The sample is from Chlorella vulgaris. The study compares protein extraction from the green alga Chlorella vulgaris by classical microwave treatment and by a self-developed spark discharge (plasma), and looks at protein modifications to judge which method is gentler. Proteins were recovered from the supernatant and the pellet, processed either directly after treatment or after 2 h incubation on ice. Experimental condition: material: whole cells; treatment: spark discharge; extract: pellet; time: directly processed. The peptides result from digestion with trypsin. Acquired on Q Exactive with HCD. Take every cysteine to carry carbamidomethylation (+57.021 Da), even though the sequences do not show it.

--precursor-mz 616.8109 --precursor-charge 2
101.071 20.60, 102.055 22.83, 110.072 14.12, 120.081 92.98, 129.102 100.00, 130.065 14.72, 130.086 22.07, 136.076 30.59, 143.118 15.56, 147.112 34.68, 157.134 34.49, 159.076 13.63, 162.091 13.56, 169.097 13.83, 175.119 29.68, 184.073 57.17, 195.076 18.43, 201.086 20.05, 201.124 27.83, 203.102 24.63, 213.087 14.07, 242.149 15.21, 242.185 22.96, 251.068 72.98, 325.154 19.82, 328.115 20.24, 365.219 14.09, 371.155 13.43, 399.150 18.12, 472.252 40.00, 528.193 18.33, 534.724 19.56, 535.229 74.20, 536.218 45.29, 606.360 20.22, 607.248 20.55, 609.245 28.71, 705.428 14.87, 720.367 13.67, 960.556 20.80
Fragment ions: 147.11 = y1, 365.22 = y3, 606.36 = y5, 705.43 = y6, 213.09 = b2, 328.12 = b3, 399.15 = b4, 528.19 = b5, 129.10 = y1-18, 130.09 = y1-17, 195.08 = b2-18, 609.25 = b6-18, 371.16 = a4, 101.07 = immonium Q, 102.06 = immonium E, 120.08 = immonium F
Putative IDs: {"(pyro)-QTDAEVIQAFK": "99%"}
Chemical formula: C55H85N13O19
Theoretical neutral mass: 1231.6085 Da
Error: -1.0 ppm
Explained intensity: 41%
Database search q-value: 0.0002
Taxon: Chlorella vulgaris